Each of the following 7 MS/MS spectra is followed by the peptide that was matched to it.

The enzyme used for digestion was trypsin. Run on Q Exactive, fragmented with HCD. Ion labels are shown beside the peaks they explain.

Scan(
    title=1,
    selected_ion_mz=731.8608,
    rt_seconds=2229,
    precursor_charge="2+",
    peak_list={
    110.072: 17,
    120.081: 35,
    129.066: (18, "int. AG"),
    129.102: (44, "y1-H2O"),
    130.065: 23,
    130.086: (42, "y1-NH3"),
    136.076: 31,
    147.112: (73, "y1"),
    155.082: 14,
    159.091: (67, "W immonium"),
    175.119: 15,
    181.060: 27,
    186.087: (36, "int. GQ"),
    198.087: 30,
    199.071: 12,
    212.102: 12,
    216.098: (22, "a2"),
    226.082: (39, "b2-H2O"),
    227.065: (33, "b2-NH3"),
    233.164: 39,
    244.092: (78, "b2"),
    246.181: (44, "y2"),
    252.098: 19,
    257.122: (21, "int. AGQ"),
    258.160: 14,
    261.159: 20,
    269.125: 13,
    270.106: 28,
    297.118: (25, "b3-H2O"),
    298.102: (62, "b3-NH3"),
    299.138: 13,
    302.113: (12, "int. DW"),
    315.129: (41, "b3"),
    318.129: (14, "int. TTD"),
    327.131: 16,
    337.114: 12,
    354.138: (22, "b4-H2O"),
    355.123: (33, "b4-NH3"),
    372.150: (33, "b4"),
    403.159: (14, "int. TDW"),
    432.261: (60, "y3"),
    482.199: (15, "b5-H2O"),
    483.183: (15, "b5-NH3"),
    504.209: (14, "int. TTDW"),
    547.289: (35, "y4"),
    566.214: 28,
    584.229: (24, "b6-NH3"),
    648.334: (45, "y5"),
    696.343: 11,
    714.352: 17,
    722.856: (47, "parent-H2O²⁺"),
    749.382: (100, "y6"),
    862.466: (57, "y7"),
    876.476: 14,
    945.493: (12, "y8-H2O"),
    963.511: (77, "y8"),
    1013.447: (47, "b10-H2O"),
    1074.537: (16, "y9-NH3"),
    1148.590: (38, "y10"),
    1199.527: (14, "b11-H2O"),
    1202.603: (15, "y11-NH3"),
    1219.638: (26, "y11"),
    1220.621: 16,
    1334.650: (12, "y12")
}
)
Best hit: QDAGQTLTTDWVK (prob. 0.99)

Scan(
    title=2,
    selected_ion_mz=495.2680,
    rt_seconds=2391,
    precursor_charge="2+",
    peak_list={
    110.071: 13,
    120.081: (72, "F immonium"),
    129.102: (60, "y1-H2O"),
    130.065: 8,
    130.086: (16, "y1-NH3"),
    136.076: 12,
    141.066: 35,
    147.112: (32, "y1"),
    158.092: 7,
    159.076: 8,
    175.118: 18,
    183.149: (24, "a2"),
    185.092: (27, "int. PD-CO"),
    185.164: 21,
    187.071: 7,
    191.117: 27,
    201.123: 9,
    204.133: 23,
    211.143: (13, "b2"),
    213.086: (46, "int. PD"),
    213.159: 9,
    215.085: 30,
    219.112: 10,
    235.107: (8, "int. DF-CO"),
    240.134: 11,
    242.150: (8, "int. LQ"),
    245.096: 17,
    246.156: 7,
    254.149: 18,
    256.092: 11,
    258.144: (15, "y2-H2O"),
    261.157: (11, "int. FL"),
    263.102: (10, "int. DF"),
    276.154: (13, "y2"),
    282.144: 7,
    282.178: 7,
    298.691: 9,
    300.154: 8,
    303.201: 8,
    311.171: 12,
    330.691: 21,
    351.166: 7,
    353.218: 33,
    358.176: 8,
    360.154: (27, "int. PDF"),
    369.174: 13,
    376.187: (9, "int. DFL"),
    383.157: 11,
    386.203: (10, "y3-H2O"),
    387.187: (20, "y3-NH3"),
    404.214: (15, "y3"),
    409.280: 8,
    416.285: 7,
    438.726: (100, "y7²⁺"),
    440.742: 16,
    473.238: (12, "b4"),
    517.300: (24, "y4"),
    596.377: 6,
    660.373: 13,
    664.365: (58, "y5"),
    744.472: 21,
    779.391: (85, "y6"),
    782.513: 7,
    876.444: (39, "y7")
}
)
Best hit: LPDFLQEK (prob. 0.99)

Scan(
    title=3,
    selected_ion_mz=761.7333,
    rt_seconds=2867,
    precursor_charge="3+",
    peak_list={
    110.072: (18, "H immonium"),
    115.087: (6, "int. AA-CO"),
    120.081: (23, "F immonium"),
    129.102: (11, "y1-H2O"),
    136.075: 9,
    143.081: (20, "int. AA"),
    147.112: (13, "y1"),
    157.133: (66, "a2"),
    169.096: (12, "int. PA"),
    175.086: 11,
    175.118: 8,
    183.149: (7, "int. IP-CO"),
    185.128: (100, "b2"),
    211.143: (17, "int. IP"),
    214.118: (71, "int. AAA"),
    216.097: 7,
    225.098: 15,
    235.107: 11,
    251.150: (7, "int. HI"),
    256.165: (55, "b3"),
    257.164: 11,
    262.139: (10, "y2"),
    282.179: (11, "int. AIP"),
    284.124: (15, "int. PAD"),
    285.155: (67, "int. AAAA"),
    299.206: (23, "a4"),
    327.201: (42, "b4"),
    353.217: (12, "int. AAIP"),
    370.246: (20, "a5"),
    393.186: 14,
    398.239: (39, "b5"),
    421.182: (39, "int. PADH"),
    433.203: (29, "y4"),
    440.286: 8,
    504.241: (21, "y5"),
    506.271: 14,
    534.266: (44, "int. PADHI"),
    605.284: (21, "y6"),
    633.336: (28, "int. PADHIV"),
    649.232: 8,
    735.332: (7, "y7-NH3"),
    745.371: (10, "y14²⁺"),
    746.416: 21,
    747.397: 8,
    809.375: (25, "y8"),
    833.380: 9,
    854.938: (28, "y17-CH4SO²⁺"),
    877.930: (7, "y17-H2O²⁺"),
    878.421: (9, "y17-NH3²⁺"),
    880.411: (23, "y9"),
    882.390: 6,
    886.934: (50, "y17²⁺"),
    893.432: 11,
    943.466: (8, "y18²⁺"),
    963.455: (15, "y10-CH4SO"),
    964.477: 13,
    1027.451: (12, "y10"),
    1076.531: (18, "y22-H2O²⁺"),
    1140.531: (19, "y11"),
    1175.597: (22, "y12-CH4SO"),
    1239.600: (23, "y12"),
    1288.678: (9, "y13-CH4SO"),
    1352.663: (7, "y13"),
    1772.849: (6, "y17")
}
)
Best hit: IAAAAIPADHIVLM(ox)AGFTAGNDK (prob. 0.99)

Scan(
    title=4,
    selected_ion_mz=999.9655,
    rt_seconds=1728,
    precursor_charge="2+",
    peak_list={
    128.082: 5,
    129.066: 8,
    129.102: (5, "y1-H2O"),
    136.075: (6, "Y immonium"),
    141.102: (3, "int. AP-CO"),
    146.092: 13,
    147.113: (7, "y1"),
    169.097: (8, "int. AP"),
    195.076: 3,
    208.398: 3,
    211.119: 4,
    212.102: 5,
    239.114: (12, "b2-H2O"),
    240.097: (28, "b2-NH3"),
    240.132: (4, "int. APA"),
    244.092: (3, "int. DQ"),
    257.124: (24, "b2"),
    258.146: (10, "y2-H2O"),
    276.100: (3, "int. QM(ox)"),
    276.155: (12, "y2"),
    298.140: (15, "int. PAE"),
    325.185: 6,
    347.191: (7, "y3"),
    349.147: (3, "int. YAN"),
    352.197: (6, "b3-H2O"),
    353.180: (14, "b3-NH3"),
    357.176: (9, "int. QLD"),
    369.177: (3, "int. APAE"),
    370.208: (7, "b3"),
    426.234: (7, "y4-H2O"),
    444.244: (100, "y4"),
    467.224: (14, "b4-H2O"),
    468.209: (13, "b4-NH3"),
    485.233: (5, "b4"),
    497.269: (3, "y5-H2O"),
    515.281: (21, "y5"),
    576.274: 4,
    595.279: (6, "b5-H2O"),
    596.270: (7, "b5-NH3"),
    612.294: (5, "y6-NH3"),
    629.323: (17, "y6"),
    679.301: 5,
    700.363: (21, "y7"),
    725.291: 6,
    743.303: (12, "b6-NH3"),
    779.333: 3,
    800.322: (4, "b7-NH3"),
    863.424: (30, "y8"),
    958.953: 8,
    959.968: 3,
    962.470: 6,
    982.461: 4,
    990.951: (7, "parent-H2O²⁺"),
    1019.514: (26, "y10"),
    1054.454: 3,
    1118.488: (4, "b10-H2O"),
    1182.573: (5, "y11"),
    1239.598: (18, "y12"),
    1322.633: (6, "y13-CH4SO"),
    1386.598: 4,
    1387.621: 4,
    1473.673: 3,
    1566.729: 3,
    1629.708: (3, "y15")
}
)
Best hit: QQLDQM(ox)GYGVYANAPAEK (prob. 0.99)

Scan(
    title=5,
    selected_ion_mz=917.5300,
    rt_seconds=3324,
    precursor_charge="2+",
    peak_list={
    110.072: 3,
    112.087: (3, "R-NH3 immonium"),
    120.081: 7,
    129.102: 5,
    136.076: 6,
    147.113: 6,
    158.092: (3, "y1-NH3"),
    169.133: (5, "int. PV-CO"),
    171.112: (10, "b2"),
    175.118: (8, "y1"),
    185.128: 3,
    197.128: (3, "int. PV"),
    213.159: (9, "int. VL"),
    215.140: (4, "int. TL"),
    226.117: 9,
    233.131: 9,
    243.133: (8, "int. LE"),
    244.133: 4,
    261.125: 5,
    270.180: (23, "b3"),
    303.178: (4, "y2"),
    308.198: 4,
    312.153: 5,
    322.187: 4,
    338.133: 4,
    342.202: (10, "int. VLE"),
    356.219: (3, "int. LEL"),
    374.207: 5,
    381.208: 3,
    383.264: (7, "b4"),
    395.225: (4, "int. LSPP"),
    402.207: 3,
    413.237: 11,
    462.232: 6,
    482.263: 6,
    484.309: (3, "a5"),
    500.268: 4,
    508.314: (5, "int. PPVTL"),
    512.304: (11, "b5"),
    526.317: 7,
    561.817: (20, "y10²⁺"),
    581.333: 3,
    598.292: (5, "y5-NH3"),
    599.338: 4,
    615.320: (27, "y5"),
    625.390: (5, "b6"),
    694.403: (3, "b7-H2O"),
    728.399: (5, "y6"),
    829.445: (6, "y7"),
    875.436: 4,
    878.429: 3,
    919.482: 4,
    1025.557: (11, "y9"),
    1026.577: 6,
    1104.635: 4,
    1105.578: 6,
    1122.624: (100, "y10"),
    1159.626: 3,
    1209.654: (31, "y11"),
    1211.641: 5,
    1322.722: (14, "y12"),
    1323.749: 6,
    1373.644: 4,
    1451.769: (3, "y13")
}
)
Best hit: AVVLELSPPVTLPSQQR (prob. 0.99)

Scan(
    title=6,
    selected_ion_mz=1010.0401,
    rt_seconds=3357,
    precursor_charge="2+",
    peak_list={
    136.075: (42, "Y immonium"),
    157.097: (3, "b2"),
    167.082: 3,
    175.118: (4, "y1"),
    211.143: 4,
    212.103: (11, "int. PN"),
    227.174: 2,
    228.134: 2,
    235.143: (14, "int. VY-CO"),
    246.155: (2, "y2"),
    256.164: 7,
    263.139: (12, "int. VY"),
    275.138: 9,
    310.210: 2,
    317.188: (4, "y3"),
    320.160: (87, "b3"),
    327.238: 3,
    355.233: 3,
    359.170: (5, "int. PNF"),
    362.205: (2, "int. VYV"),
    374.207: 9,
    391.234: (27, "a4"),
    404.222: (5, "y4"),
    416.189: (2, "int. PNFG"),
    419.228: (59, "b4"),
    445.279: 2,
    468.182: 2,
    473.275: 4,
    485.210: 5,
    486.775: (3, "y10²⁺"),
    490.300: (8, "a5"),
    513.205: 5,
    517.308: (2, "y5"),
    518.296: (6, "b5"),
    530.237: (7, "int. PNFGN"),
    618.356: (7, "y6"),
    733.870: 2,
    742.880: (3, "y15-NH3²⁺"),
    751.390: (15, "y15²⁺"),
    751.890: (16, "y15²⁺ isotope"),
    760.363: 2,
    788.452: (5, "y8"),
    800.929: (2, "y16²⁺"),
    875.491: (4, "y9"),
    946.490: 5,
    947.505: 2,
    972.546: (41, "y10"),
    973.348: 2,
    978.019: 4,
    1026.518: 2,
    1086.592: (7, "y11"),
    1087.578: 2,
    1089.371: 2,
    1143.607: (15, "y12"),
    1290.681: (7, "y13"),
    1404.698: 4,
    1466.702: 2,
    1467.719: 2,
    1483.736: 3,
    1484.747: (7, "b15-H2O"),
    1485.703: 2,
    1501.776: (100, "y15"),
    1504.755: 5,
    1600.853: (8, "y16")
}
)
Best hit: GVYVVPNFGNPSGITLSAAR (prob. 0.99)

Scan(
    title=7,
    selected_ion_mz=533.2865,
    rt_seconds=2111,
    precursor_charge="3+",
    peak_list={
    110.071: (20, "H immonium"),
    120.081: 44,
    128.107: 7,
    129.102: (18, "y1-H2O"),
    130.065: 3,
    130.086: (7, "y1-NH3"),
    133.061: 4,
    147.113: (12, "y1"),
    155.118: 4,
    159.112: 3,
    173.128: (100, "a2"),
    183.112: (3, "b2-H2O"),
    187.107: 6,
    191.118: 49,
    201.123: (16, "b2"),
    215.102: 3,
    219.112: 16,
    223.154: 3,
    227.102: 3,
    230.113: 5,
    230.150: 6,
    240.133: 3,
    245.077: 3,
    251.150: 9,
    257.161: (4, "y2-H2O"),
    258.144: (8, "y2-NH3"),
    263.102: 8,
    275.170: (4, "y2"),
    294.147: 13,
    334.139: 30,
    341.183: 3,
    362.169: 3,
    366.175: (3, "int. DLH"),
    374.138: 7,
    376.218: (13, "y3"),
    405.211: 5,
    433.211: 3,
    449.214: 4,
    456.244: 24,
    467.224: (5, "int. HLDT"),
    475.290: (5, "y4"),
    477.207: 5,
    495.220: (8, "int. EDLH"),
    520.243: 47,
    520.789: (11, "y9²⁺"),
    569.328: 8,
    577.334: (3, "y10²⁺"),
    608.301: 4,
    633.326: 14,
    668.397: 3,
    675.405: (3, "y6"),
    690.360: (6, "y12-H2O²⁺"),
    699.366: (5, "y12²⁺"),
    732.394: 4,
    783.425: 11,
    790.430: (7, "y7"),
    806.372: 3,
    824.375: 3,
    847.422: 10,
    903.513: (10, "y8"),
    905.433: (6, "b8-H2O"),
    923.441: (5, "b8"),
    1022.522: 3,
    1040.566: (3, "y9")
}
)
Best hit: TVEDLHLDTVVTQK (prob. 0.99)